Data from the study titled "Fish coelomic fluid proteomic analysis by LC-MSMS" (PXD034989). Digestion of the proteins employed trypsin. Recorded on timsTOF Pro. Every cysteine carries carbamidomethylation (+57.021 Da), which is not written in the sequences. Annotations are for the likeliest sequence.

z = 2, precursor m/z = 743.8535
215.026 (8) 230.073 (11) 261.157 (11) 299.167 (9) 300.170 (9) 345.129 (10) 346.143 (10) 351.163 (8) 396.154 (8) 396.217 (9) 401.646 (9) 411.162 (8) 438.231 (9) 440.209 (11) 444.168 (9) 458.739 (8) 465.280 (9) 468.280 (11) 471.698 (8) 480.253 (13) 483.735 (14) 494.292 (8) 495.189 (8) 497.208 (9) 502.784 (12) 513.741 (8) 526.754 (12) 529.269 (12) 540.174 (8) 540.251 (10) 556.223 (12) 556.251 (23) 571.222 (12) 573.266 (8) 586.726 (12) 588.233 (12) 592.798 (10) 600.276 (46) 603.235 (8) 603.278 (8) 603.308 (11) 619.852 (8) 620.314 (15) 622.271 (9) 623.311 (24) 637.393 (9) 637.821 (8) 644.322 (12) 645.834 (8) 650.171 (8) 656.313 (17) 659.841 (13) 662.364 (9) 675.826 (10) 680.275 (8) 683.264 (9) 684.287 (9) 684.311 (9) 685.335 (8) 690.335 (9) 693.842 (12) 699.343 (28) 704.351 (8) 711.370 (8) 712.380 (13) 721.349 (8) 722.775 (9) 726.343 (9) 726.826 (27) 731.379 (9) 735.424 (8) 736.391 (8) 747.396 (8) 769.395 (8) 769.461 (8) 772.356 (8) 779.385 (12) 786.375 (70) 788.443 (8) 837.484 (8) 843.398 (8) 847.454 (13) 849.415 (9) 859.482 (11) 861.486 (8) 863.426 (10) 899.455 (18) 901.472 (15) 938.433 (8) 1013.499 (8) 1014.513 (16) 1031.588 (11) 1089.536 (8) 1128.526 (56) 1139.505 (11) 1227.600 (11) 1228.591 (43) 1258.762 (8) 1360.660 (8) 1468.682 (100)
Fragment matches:
600.28: y4
699.34: y5
786.38: y6
899.46: y7
1013.50: y8
1128.53: y9
1227.60: y10
556.25: y9-NH3++
571.22: b5-NH3
346.14: int(MVD)
Call: QMVDNISVYFDR
Chance of being right: 99%
Not ruled out: -
Modifications: none; Formula: C65H99N17O21S; Backbone bonds with an ion: 7 of 11; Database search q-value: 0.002; Neutral mass: 1485.692 Da; Stretches of unproven order: Q1-M2, Y9-R12